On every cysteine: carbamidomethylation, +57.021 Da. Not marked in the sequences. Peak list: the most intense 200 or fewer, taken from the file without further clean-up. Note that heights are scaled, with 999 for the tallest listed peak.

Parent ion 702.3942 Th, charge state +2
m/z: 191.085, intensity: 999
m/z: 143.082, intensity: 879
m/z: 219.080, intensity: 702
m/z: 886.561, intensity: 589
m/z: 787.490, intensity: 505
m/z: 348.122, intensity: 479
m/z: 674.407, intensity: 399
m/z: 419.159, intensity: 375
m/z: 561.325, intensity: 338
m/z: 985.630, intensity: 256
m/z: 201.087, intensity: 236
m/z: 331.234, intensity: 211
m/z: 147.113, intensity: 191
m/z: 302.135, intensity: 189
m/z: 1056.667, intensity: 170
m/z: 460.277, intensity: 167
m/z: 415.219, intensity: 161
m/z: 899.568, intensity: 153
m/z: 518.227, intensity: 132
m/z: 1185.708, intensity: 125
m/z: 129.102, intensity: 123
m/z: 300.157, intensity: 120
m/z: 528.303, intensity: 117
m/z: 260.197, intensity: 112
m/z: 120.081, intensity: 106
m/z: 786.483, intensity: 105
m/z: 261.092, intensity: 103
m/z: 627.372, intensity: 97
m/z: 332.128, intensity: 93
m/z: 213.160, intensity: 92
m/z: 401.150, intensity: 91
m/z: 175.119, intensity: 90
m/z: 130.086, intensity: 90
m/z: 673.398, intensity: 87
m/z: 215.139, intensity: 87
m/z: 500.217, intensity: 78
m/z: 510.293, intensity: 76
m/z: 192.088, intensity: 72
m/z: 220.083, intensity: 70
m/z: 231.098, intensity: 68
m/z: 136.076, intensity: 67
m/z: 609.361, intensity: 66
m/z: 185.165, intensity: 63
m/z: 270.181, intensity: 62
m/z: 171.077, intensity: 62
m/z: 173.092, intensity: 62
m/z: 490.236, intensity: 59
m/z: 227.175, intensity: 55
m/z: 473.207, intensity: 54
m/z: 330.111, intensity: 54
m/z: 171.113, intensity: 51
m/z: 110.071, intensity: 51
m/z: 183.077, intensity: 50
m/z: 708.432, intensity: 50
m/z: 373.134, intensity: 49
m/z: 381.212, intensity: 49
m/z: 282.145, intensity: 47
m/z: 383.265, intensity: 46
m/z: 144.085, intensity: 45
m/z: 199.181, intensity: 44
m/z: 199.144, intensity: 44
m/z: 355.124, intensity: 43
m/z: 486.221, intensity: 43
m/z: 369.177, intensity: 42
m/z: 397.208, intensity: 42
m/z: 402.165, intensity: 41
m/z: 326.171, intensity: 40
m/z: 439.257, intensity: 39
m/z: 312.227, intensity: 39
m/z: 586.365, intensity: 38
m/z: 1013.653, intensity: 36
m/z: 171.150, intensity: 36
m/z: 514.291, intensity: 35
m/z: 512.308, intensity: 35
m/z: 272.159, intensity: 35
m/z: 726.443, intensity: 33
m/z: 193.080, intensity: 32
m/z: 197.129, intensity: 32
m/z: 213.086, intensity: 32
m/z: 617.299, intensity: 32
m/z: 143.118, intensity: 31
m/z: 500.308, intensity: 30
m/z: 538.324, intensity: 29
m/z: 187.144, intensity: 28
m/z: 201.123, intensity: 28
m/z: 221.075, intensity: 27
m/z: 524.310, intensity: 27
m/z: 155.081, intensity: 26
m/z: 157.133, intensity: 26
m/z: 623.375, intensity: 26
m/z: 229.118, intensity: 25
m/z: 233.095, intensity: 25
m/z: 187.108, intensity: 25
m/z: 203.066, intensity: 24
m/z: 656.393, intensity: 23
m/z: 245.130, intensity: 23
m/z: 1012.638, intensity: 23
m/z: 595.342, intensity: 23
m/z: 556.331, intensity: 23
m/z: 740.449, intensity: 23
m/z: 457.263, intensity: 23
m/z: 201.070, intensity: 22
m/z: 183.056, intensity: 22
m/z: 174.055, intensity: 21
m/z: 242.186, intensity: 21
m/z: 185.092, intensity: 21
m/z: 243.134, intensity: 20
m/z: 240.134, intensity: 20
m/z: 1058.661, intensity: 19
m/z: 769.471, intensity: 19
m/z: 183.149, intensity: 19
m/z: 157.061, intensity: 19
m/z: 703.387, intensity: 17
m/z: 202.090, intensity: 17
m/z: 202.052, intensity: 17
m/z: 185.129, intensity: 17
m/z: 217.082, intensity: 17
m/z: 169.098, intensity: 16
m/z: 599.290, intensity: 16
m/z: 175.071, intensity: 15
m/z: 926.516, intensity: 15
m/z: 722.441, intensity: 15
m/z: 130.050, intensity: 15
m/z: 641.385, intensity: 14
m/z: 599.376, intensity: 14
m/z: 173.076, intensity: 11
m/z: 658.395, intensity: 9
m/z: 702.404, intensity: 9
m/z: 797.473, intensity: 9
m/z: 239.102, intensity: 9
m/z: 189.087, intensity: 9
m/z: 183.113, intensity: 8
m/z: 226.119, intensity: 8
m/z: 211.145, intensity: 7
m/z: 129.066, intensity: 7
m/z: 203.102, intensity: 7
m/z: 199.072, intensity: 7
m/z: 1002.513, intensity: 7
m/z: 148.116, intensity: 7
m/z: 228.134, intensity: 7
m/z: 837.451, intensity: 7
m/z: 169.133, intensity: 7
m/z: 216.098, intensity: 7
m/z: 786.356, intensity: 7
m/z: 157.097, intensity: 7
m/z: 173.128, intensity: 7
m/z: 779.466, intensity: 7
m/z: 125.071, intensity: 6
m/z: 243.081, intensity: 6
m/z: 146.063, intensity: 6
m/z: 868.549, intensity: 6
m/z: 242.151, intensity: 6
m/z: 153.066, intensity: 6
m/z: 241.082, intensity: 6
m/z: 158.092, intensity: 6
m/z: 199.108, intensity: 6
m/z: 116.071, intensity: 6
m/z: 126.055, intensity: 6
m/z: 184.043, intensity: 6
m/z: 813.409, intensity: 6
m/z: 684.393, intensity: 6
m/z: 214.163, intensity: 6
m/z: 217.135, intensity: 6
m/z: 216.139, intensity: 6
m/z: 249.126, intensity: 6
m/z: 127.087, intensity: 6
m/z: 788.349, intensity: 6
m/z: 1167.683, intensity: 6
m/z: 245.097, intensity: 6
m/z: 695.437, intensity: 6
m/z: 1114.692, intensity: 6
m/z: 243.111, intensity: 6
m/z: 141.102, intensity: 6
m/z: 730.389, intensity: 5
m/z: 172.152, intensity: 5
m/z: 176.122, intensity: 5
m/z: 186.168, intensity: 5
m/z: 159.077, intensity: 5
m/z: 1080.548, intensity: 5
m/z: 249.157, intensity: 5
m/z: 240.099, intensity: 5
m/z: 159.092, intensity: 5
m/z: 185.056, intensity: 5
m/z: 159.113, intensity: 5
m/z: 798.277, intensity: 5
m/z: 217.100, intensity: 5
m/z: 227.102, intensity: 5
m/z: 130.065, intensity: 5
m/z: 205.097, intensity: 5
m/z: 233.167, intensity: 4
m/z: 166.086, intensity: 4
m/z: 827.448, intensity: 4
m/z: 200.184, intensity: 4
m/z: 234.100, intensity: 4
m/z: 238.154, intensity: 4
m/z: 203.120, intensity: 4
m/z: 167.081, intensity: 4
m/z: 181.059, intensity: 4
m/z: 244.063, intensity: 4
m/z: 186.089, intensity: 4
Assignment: SMEAVVLLTEALK
Est. probability: 0.99
Chemical formula: C62H110N14O20S
Intensity explained: 69%
Backbone bonds with an ion: 11 of 12
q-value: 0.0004
Stretches of unproven order: S1-M2
Peak assignments:
m/z 129.102: y1-H2O
m/z 130.086: y1-NH3
m/z 143.118: int(AV-CO)
m/z 147.113: y1
m/z 148.116: y1 13C
m/z 157.133: int(AL-CO)
m/z 171.113: int(AV)
m/z 171.150: int(VV-CO)
m/z 172.152: int(VV-CO) 13C
m/z 173.092: int(EA-CO)
m/z 183.077: int(EA-H2O)
m/z 185.129: int(AL)
m/z 185.165: int(VL-CO)
m/z 186.168: int(VL-CO) 13C
m/z 187.144: int(LT-CO)
m/z 191.085: a2
m/z 192.088: a2 13C
m/z 197.129: int(LT-H2O)
m/z 199.144: int(VV)
m/z 199.181: int(LL-CO)
m/z 200.184: int(LL-CO) 13C
m/z 201.070: b2-H2O
m/z 201.087: int(EA)
m/z 202.090: int(EA) 13C
m/z 203.102: int(TE-CO)
m/z 213.086: int(TE-H2O)
m/z 213.160: int(VL)
m/z 214.163: int(VL) 13C
m/z 215.139: int(LT)
m/z 219.080: b2
m/z 220.083: b2 13C
m/z 227.175: int(LL)
m/z 231.098: int(TE)
m/z 233.095: int(ME-CO)
m/z 234.100: int(ME-CO) 13C
m/z 242.186: y2-H2O
m/z 243.081: int(ME-H2O)
m/z 260.197: y2
m/z 261.092: int(ME)
m/z 270.181: int(AVV)
m/z 282.145: int(EAV-H2O)
m/z 300.157: int(EAV)
m/z 302.135: int(TEA)
m/z 312.227: int(VVL)
m/z 330.111: b3-H2O
m/z 331.234: y3
m/z 332.128: int(MEA)
m/z 348.122: b3
m/z 383.265: int(AVVL)
m/z 401.150: b4-H2O
m/z 415.219: int(LTEA)
m/z 419.159: b4
m/z 457.263: int(LLTE)
m/z 460.277: y4
m/z 490.236: a5
m/z 500.217: b5-H2O
m/z 518.227: b5
m/z 561.325: y5
m/z 599.290: b6-H2O
m/z 617.299: b6
m/z 656.393: y6-H2O
m/z 674.407: y6
m/z 787.490: y7
m/z 868.549: y8-H2O
m/z 886.561: y8
m/z 985.630: y9
m/z 1056.667: y10
m/z 1185.708: y11

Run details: Species listed for the study: Spodoptera frugiperda and Trichoplusia ni. Recorded for this sample: strain: Sf21; material: cells; extract: tryptic peptides, high pH reversed-phase prefractionated; method: MaxQuant Andromeda peak list, HCD FTMS. Proteins were subjected to digestion with trypsin. Charge deconvolution was applied to those fragments whose charge was readable.